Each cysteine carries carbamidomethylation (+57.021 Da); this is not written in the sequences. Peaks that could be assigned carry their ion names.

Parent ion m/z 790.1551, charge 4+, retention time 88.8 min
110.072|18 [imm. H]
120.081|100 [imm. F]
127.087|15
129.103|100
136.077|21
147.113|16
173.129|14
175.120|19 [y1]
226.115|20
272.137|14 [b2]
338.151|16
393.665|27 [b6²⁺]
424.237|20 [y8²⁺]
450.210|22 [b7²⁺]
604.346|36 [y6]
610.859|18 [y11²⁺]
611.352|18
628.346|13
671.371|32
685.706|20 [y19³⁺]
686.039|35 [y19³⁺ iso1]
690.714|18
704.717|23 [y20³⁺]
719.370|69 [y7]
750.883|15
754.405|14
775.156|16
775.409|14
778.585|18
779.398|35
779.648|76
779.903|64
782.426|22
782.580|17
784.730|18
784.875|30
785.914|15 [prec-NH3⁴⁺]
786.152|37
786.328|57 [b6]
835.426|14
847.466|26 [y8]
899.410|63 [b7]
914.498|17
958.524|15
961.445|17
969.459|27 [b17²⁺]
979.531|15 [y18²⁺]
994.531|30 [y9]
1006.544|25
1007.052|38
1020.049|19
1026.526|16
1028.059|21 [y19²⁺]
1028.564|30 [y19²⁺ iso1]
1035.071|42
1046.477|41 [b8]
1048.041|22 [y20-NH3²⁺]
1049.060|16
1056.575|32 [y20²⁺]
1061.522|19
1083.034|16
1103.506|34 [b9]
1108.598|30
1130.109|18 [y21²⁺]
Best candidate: DRPECQLFGPSGGHLK(carb)DLLFKDSATGLR [0.35]

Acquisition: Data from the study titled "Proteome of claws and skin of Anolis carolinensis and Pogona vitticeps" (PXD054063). Organisms in this study: Anolis carolinensis and Pogona vitticeps. Tissue lysed in urea/thiourea/CHAPSO/DTT at 70 °C, homogenized, reduced, alkylated, SP3 bead cleanup, trypsin/LysC digestion, SPE; nano-LC Ultimate 3000 with Orbitrap Exploris 480 and FAIMS. Conditions of this sample: material: back skin. Proteins were digested with trypsin. Instrument = Orbitrap Exploris 480; fragmentation = HCD.